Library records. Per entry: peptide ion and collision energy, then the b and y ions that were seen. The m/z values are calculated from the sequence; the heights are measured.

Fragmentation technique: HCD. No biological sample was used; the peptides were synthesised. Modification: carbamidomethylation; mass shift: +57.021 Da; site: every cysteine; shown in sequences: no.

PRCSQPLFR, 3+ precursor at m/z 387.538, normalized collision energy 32
127.5842	1	b2(2+)
175.1190	38	y1
207.5995	6	b3(2+)
251.1156	9	b4(2+)
254.1611	25	b2
266.6657	15	y4(2+)
315.1448	8	b5(2+)
322.1874	46	y2
363.6712	1	b6(2+)
414.1918	8	b3
435.2714	42	y3
501.2238	24	b4
532.3242	100	y4
629.2824	17	b5
660.3828	1	y5

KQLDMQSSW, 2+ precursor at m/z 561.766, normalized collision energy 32
205.0972	100	y1
257.1608	5	b2
292.1292	43	y2
370.2449	11	b3
379.1612	4	y3
485.2718	15	b4
507.2198	1	y4
616.3123	12	b5
744.3709	8	b6
831.4029	4	b7
866.3713	2	y7
918.4349	4	b8

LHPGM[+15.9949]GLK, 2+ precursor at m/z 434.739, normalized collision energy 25
147.1128	4	y1
251.1503	67	b2
309.6676	1	y6(2+)
378.1971	13	y7(2+)
521.2752	1	y5
609.2814	1	b6
618.3279	100	y6
722.3654	1	b7

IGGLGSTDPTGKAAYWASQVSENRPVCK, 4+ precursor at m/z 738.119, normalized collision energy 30
136.0755	32	imm Y
147.1128	17	y1
171.1128	61	b2
228.1343	100	b3
252.1360	6	y4(2+)
307.1435	24	y2
341.2183	5	b4
387.2080	4	y6(2+)
495.2453	15	y8(2+)
503.2646	21	y4
544.7795	10	y9(2+)
608.8088	9	y10(2+)
652.3248	23	y11(2+)
659.3657	6	y5
665.3353	3	y17(3+)
684.3424	5	y18(3+)
687.8433	23	y12(2+)
701.3464	8	b8
750.3759	51	y20(3+)
773.4087	22	y6
780.8830	19	y13(2+)
788.7182	18	y21(3+)
798.3992	4	b9
816.4032	8	b24(3+)
822.4008	10	y22(3+)
851.4114	15	y23(3+)
862.4147	17	y14(2+)
870.4186	44	y24(3+)
897.9332	10	y15(2+)
899.4469	7	b10
902.4512	20	y7
927.1204	6	y26(3+)
931.4576	4	b19(2+)
933.4518	25	y16(2+)
946.1276	27	y27(3+)
989.4833	79	y8
997.4993	12	y17(2+)
1026.0100	15	y18(2+)
1076.5338	8	y19(2+)
1088.5518	39	y9
1125.0602	32	y20(2+)
1182.5737	8	y21(2+)
1216.6102	10	y10
1233.0975	6	y22(2+)
1276.6135	10	y23(2+)
1303.6423	28	y11
1305.1243	4	y24(2+)
1374.6794	18	y12
1560.7588	6	y13

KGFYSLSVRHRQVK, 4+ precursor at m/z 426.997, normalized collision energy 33
147.1128	15	y1
186.1237	4	b2
246.1812	2	y2
275.1718	1	y6(3+)
333.1921	11	b3
334.2036	4	y5(2+)
337.2053	2	y8(3+)
374.9000	2	y9(3+)
403.9107	2	y10(3+)
412.2541	2	y6(2+)
458.2651	4	y11(3+)
461.7883	7	y7(2+)
487.2687	1	b12(3+)
496.2554	7	b4
505.3043	87	y8(2+)
507.2879	2	y12(3+)
520.2916	2	b13(3+)
526.2950	4	y13(3+)
561.8464	48	y9(2+)
583.2875	10	b5
605.3624	100	y10(2+)
666.3702	2	b11(2+)
667.3998	4	y5
686.8940	85	y11(2+)
696.3715	2	b6

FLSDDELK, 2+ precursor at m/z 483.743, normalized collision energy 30
147.1128	14	y1
260.1969	15	y2
261.1598	12	b2
348.1918	1	b3
389.2395	3	y3
410.2083	1	y7(2+)
504.2664	9	y4
619.2933	5	y5
706.3254	100	y6
819.4094	22	y7

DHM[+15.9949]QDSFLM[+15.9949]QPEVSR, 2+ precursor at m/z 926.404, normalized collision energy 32
175.1190	13	y1
253.0931	100	b2
262.1510	19	y2
361.2194	12	y3
400.1285	26	b3
528.1871	8	b4
587.3148	77	y5
643.2141	15	b5
715.3734	26	y6
730.2461	7	b6
862.4088	51	y7
868.8902	15	y14(2+)
975.4928	22	y8
990.3986	10	b8
1122.5612	14	y9
1209.5933	22	y10
1265.4926	7	b10
1324.6201	19	y11
1452.6787	15	y12
1599.7141	3	y13